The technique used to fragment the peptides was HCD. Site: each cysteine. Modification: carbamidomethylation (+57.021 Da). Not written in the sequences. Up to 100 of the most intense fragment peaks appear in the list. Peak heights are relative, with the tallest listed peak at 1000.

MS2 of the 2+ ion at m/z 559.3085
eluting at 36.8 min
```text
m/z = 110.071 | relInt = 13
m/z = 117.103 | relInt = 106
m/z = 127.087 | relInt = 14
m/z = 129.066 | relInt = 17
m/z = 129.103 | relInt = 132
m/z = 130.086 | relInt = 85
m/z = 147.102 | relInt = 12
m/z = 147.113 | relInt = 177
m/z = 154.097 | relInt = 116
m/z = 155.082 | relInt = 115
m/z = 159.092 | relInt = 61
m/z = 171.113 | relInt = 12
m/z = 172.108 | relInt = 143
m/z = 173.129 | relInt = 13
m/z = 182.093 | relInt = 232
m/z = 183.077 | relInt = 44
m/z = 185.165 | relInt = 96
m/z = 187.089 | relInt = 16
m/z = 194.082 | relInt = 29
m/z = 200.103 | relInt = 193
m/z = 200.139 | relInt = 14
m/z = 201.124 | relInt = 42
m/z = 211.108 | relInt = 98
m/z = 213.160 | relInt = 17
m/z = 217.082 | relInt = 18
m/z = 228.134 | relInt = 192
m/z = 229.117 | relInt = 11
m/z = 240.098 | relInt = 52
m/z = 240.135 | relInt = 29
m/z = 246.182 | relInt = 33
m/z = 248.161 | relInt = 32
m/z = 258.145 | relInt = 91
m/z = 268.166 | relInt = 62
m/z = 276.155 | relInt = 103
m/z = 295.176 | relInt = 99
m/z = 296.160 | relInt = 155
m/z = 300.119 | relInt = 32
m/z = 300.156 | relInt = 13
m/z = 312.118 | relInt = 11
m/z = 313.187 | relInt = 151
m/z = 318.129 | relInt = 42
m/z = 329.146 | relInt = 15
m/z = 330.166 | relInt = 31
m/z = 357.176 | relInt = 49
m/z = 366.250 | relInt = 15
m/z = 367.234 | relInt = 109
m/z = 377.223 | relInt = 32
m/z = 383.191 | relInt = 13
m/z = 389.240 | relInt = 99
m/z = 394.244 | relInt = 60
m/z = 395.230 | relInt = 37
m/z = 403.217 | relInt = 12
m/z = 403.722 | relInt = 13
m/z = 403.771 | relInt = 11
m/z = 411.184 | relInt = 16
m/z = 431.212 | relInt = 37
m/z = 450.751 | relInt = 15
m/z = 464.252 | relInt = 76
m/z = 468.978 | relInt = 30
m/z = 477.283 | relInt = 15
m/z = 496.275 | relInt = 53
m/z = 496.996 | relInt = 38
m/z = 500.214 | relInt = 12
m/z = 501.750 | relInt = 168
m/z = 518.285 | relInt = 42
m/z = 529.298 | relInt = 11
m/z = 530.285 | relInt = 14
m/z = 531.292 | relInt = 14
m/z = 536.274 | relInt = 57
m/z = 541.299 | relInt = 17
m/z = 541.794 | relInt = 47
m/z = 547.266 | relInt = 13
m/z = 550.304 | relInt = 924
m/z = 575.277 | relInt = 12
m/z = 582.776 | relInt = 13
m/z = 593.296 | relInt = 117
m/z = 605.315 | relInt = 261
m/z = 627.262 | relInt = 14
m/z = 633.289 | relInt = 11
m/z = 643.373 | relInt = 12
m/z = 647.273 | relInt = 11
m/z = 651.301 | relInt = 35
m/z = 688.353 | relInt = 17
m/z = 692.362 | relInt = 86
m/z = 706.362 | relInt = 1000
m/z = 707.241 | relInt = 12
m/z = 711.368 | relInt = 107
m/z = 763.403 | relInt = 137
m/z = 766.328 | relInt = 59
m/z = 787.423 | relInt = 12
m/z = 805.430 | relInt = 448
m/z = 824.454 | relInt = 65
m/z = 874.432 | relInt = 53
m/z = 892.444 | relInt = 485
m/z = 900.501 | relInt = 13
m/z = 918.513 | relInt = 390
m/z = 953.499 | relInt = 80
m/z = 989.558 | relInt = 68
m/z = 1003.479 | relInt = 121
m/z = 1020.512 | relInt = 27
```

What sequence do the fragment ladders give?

The precursor, m/z 559.3085 with charge state 2+, has neutral mass 1116.602 Da.

y ladder (C-terminus first), start = water + proton (19.018):
y1 147.113: +128.095 = K
y2 276.155: +129.042 = E
y3 389.240: +113.085 = L/I
y4 518.285: +129.045 = E
y5 605.315: +87.030 = S
y6 706.362: +101.047 = T
y7 805.430: +99.068 = V
y8 918.513: +113.083 = L/I
y9 989.558: +71.045 = A
Step from the last y ion to MH+: 128.05 = Q

Start at 1.007 (a proton) and follow the b series from the N-terminus:
b2 200.103: +199.096 = possibly A + Q (order not shown)
b3 313.187: +113.084 = L/I

Peptide matched to the spectrum: QALVTSELEK, computed mass 1116.603 Da. Note that the steps do not separate L from I.

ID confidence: 0.99
Peak identities: 129.103 [y1-18]; 130.086 [y1-17]; 147.113 [y1]; 172.108 [a2]; 173.129 [int(VT-28)]; 182.093 [b2-18]; 183.077 [b2-17]; 185.165 [int(LV-28)]; 200.103 [b2]; 201.124 [int(VT)]; 213.160 [int(LV)]; 217.082 [int(SE)]; 258.145 [y2-18]; 276.155 [y2]; 295.176 [b3-18]; 296.160 [b3-17]; 300.119 [int(TSE-18)]; 313.187 [b3]; 318.129 [int(TSE)]; 330.166 [int(SEL)]; 389.240 [y3]; 394.244 [b4-18]; 395.230 [b4-17]; 403.217 [y7(2+)]; 431.212 [int(TSEL)]; 450.751 [y8-18(2+)]; 496.275 [b5-17]; 518.285 [y4]; 550.304 [p-18(2+)]; 605.315 [y5]; 688.353 [y6-18]; 706.362 [y6]; 711.368 [b7-18]; 787.423 [y7-18]; 805.430 [y7]; 824.454 [b8-18]; 900.501 [y8-18]; 918.513 [y8]; 953.499 [b9-18]; 989.558 [y9]